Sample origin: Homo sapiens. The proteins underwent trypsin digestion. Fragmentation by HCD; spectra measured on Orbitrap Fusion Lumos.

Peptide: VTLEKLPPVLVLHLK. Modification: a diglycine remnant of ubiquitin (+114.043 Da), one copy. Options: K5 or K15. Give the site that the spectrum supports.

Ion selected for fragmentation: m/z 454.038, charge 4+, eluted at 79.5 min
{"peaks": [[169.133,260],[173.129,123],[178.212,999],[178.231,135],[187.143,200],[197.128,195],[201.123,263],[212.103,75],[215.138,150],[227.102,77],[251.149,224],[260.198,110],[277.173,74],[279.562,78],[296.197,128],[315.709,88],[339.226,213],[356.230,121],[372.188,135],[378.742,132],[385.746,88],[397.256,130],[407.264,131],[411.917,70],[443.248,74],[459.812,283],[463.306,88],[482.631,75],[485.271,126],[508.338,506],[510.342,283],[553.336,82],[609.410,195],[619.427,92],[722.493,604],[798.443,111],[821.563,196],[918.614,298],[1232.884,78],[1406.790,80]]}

Checked against y_9++ at 508.338, y_6 at 722.493 and y_8 at 918.614: K5 fits, no fit for K15. Result: site K5, VTLEK[GG]LPPVLVLHLK.

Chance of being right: 99%
Interpreted peaks: 169.133 = int. PV-CO | 173.129 = a_2 | 187.143 = int. TL-CO | 197.128 = int. PV | 201.123 = b_2 | 215.138 = int. TL | 251.149 = int. LH | 260.198 = y_2 | 296.197 = b_3-H2O | 339.226 = y_9+++ | 356.230 = int. K[GG]L | 372.188 = int. EK[GG] | 397.256 = y_3 | 407.264 = int. LPPV | 443.248 = b_4 | 459.812 = y_8++ | 463.306 = int. LVLH | 485.271 = int. LEK[GG] | 508.338 = y_9++ | 510.342 = y_4 | 609.410 = y_5 | 722.493 = y_6 | 821.563 = y_7 | 918.614 = y_8